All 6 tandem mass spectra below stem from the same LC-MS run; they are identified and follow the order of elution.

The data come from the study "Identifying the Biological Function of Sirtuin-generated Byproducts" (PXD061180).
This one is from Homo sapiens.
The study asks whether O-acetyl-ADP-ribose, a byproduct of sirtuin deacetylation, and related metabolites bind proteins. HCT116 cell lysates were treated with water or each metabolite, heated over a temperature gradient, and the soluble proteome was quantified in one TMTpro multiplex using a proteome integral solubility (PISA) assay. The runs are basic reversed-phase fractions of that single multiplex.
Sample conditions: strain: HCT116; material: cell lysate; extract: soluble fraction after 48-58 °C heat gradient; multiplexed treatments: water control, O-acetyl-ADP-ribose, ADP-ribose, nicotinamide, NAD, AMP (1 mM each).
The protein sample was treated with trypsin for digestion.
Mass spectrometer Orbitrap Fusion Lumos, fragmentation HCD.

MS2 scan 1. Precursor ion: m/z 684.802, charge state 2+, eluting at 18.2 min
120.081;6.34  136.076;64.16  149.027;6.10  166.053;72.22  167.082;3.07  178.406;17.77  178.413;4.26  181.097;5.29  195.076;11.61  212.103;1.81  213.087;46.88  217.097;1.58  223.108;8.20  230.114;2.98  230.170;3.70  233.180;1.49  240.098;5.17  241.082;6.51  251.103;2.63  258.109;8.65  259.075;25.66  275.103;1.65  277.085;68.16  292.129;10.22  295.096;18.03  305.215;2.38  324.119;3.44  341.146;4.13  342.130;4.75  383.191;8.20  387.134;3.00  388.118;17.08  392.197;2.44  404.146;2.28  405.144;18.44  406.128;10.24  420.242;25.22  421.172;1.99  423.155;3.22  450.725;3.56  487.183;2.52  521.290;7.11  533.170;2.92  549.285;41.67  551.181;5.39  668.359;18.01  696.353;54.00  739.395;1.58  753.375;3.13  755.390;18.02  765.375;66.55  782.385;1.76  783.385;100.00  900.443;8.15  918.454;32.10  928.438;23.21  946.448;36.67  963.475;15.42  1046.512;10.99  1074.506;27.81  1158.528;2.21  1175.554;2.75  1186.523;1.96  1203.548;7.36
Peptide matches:
1. [TMTpro]-DEFSYQEM[Oxidation] 0.99
Mods: a TMTpro tag on the N-terminus and oxidation on M8 | Elemental formula: C53[13C]7H86N10[15N]2O22S | Explained intensity: 77%
Identified fragments:
120.081;6.34 [F immonium]  136.076;64.16 [Y immonium]  149.027;6.10 [none]  166.053;72.22 [y1]  167.082;3.07 [none]  178.406;17.77 [none]  178.413;4.26 [none]  181.097;5.29 [none]  195.076;11.61 [none]  212.103;1.81 [none]  213.087;46.88 [none]  217.097;1.58 [none]  223.108;8.20 [SY-CO internal]  230.114;2.98 [QE-CO internal]  230.170;3.70 [none]  233.180;1.49 [none]  240.098;5.17 [QE-H2O internal]  241.082;6.51 [none]  251.103;2.63 [SY internal]  258.109;8.65 [QE internal]  259.075;25.66 [none]  275.103;1.65 [none]  277.085;68.16 [y2-H2O]  292.129;10.22 [YQ internal]  295.096;18.03 [y2]  305.215;2.38 [cleaved tag]  324.119;3.44 [none]  341.146;4.13 [none]  342.130;4.75 [none]  383.191;8.20 [none]  387.134;3.00 [none]  388.118;17.08 [none]  392.197;2.44 [none]  404.146;2.28 [none]  405.144;18.44 [y3-H2O]  406.128;10.24 [y3-NH3]  420.242;25.22 [b1]  421.172;1.99 [YQE internal]  423.155;3.22 [y3]  450.725;3.56 [none]  487.183;2.52 [none]  521.290;7.11 [a2]  533.170;2.92 [none]  549.285;41.67 [b2]  551.181;5.39 [none]  668.359;18.01 [a3]  696.353;54.00 [b3]  739.395;1.58 [none]  753.375;3.13 [none]  755.390;18.02 [a4]  765.375;66.55 [b4-H2O]  782.385;1.76 [none]  783.385;100.00 [b4]  900.443;8.15 [none]  918.454;32.10 [a5]  928.438;23.21 [b5-H2O]  946.448;36.67 [b5]  963.475;15.42 [none]  1046.512;10.99 [a6]  1074.506;27.81 [b6]  1158.528;2.21 [none]  1175.554;2.75 [a7]  1186.523;1.96 [b7-NH3]  1203.548;7.36 [b7]

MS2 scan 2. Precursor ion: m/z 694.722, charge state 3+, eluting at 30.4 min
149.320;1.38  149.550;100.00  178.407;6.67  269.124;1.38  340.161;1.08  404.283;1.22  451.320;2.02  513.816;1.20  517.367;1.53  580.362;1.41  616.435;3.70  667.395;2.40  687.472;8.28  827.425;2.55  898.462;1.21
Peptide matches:
1. [TMTpro]-VLVAPGNAGTAC[Carbamidomethyl]SEK[TMTpro] 0.99
Mods: a TMTpro tag on the N-terminus, carbamidomethylation on C12 and a TMTpro tag on K15 | Elemental formula: C77[13C]14H154N20[15N]4O28S | Explained intensity: 18%
Identified fragments:
149.320;1.38 [none]  149.550;100.00 [none]  178.407;6.67 [none]  269.124;1.38 [none]  340.161;1.08 [none]  404.283;1.22 [b1]  451.320;2.02 [y1]  513.816;1.20 [none]  517.367;1.53 [b2]  580.362;1.41 [y2]  616.435;3.70 [b3]  667.395;2.40 [y3]  687.472;8.28 [b4]  827.425;2.55 [y4]  898.462;1.21 [y5]

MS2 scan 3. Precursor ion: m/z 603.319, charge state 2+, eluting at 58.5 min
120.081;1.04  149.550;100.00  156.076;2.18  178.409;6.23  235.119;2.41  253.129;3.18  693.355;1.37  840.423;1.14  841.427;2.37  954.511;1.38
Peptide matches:
1. [TMTpro]-IDC[Carbamidomethyl]FLPH 0.85
Mods: a TMTpro tag on the N-terminus and carbamidomethylation on C3 | Elemental formula: C49[13C]7H85N11[15N]2O14S | Explained intensity: 9%
Identified fragments:
120.081;1.04 [F immonium]  149.550;100.00 [none]  156.076;2.18 [y1]  178.409;6.23 [none]  235.119;2.41 [y2-H2O]  253.129;3.18 [y2]  693.355;1.37 [b3]  840.423;1.14 [b4]  841.427;2.37 [none]  954.511;1.38 [none]

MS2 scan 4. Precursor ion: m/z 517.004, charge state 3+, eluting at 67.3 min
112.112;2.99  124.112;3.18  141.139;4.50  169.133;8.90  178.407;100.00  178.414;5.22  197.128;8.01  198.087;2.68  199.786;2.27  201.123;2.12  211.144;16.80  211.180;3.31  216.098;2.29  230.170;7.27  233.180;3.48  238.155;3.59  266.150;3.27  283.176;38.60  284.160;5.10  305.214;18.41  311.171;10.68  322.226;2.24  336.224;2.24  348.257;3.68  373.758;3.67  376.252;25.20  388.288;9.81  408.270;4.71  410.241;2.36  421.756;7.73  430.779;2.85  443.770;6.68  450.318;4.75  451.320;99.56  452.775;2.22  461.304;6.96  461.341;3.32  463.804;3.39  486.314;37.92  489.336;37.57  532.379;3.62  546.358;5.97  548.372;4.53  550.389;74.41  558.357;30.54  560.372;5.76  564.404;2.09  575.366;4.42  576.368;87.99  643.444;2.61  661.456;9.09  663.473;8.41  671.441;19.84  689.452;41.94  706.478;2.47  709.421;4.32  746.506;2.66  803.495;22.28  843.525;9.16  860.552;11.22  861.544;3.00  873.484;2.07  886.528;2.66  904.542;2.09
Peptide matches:
1. [TMTpro]-ALSINT[Dehydrated]LVK[TMTpro] 0.90
Mods: a TMTpro tag on the N-terminus, dehydration on T6 and a TMTpro tag on K9 | Elemental formula: C59[13C]14H127N13[15N]4O18 | Explained intensity: 63%
Identified fragments:
112.112;2.99 [none]  124.112;3.18 [none]  141.139;4.50 [none]  169.133;8.90 [T[Dehydrated]L-CO internal]  178.407;100.00 [none]  178.414;5.22 [none]  197.128;8.01 [T[Dehydrated]L internal]  198.087;2.68 [NT[Dehydrated] internal]  199.786;2.27 [none]  201.123;2.12 [LS internal]  211.144;16.80 [none]  211.180;3.31 [none]  216.098;2.29 [none]  230.170;7.27 [none]  233.180;3.48 [none]  238.155;3.59 [none]  266.150;3.27 [none]  283.176;38.60 [none]  284.160;5.10 [none]  305.214;18.41 [cleaved tag]  311.171;10.68 [INT[Dehydrated] internal]  322.226;2.24 [none]  336.224;2.24 [none]  348.257;3.68 [a1]  373.758;3.67 [y4(2+)]  376.252;25.20 [b1]  388.288;9.81 [none]  408.270;4.71 [none]  410.241;2.36 [NT[Dehydrated]LV internal]  421.756;7.73 [none]  430.779;2.85 [y5(2+)]  443.770;6.68 [none]  450.318;4.75 [none]  451.320;99.56 [y1]  452.775;2.22 [none]  461.304;6.96 [none]  461.341;3.32 [a2]  463.804;3.39 [none]  486.314;37.92 [none]  489.336;37.57 [b2]  532.379;3.62 [y2-H2O]  546.358;5.97 [none]  548.372;4.53 [a3]  550.389;74.41 [y2]  558.357;30.54 [b3-H2O]  560.372;5.76 [none]  564.404;2.09 [none]  575.366;4.42 [none]  576.368;87.99 [b3]  643.444;2.61 [none]  661.456;9.09 [a4]  663.473;8.41 [y3]  671.441;19.84 [b4-H2O]  689.452;41.94 [b4]  706.478;2.47 [none]  709.421;4.32 [none]  746.506;2.66 [y4]  803.495;22.28 [b5]  843.525;9.16 [y5-NH3]  860.552;11.22 [y5]  861.544;3.00 [none]  873.484;2.07 [none]  886.528;2.66 [b6]  904.542;2.09 [none]

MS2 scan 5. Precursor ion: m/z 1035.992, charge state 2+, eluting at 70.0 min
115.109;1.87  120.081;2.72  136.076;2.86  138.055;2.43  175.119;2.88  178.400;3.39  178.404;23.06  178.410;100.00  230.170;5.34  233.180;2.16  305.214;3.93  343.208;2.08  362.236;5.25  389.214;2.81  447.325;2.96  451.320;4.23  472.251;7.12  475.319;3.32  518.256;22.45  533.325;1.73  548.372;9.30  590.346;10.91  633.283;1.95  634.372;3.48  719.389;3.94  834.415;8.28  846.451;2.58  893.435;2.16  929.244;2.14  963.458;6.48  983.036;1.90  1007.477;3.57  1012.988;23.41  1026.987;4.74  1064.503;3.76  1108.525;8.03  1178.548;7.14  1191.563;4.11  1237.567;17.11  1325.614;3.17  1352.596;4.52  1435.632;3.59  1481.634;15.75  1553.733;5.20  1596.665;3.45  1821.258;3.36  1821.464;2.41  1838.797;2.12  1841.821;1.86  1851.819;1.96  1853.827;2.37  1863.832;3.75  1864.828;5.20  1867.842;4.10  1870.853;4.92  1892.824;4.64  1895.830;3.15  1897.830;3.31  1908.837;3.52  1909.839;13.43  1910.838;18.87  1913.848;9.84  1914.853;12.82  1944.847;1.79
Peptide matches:
1. [TMTpro]-GLDEDETNFLDEVS[Formyl]R 0.85
Mods: a TMTpro tag on the N-terminus and formylation on S14 | Elemental formula: C81[13C]7H136N20[15N]2O35 | Explained intensity: 34%
Identified fragments:
115.109;1.87 [none]  120.081;2.72 [F immonium]  136.076;2.86 [none]  138.055;2.43 [none]  175.119;2.88 [y1]  178.400;3.39 [none]  178.404;23.06 [none]  178.410;100.00 [none]  230.170;5.34 [none]  233.180;2.16 [none]  305.214;3.93 [cleaved tag]  343.208;2.08 [none]  362.236;5.25 [b1]  389.214;2.81 [y3]  447.325;2.96 [a2]  451.320;4.23 [none]  472.251;7.12 [none]  475.319;3.32 [b2]  518.256;22.45 [y4]  533.325;1.73 [none]  548.372;9.30 [none]  590.346;10.91 [b3]  633.283;1.95 [y5]  634.372;3.48 [none]  719.389;3.94 [b4]  834.415;8.28 [b5]  846.451;2.58 [none]  893.435;2.16 [y7]  929.244;2.14 [none]  963.458;6.48 [b6]  983.036;1.90 [none]  1007.477;3.57 [y8]  1012.988;23.41 [none]  1026.987;4.74 [parent-H2O(2+)]  1064.503;3.76 [b7]  1108.525;8.03 [y9]  1178.548;7.14 [b8]  1191.563;4.11 [none]  1237.567;17.11 [y10]  1325.614;3.17 [b9]  1352.596;4.52 [y11]  1435.632;3.59 [none]  1481.634;15.75 [y12]  1553.733;5.20 [b11]  1596.665;3.45 [y13]  1821.258;3.36 [none]  1821.464;2.41 [none]  1838.797;2.12 [none]  1841.821;1.86 [none]  1851.819;1.96 [none]  1853.827;2.37 [none]  1863.832;3.75 [none]  1864.828;5.20 [none]  1867.842;4.10 [none]  1870.853;4.92 [none]  1892.824;4.64 [none]  1895.830;3.15 [none]  1897.830;3.31 [none]  1908.837;3.52 [none]  1909.839;13.43 [none]  1910.838;18.87 [none]  1913.848;9.84 [none]  1914.853;12.82 [none]  1944.847;1.79 [none]

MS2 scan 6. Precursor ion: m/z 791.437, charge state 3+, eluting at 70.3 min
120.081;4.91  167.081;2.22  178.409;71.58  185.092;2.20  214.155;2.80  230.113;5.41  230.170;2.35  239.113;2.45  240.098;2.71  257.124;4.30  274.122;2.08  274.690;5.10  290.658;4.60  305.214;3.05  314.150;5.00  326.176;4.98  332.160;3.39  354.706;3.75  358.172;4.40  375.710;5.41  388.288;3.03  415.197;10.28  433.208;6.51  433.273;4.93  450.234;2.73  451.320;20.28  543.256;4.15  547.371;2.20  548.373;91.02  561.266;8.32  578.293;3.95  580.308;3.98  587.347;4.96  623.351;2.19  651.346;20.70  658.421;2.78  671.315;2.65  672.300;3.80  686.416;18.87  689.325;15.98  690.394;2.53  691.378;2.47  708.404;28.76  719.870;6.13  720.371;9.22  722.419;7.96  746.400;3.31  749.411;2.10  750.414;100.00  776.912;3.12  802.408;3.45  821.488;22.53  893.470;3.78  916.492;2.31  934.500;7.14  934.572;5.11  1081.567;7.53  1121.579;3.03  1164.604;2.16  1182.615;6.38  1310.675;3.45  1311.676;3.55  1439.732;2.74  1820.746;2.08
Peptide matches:
1. [TMTpro]-QM[Oxidation]AVPSFTQQILC[Carbamidomethyl]PK[TMTpro] 0.99
Mods: a TMTpro tag on the N-terminus, oxidation on M2, carbamidomethylation on C13 and a TMTpro tag on K15 | Elemental formula: C93[13C]14H176N22[15N]4O29S2 | Explained intensity: 72%
Identified fragments:
120.081;4.91 [F immonium]  167.081;2.22 [PS-H2O internal]  178.409;71.58 [none]  185.092;2.20 [PS internal]  214.155;2.80 [none]  230.113;5.41 [TQ internal]  230.170;2.35 [none]  239.113;2.45 [none]  240.098;2.71 [none]  257.124;4.30 [QQ internal]  274.122;2.08 [LC[Carbamidomethyl] internal]  274.690;5.10 [y2(2+)]  290.658;4.60 [none]  305.214;3.05 [cleaved tag]  314.150;5.00 [PSF-H2O internal]  326.176;4.98 [none]  332.160;3.39 [PSF internal]  354.706;3.75 [y3(2+)]  358.172;4.40 [TQQ internal]  375.710;5.41 [none]  388.288;3.03 [none]  415.197;10.28 [none]  433.208;6.51 [PSFT internal]  433.273;4.93 [b1]  450.234;2.73 [none]  451.320;20.28 [y1]  543.256;4.15 [none]  547.371;2.20 [none]  548.373;91.02 [y2]  561.266;8.32 [PSFTQ internal]  578.293;3.95 [none]  580.308;3.98 [b2]  587.347;4.96 [b3-CH4SO]  623.351;2.19 [a3]  651.346;20.70 [b3]  658.421;2.78 [none]  671.315;2.65 [none]  672.300;3.80 [none]  686.416;18.87 [b4-CH4SO]  689.325;15.98 [PSFTQQ internal]  690.394;2.53 [y3-H2O]  691.378;2.47 [y3-NH3]  708.404;28.76 [y3]  719.870;6.13 [none]  720.371;9.22 [none]  722.419;7.96 [a4]  746.400;3.31 [none]  749.411;2.10 [none]  750.414;100.00 [b4]  776.912;3.12 [none]  802.408;3.45 [none]  821.488;22.53 [y4]  893.470;3.78 [none]  916.492;2.31 [b6-H2O]  934.500;7.14 [b6]  934.572;5.11 [y5]  1081.567;7.53 [b7]  1121.579;3.03 [none]  1164.604;2.16 [b8-H2O]  1182.615;6.38 [b8]  1310.675;3.45 [b9]  1311.676;3.55 [b9 isotope]  1439.732;2.74 [none]  1820.746;2.08 [none]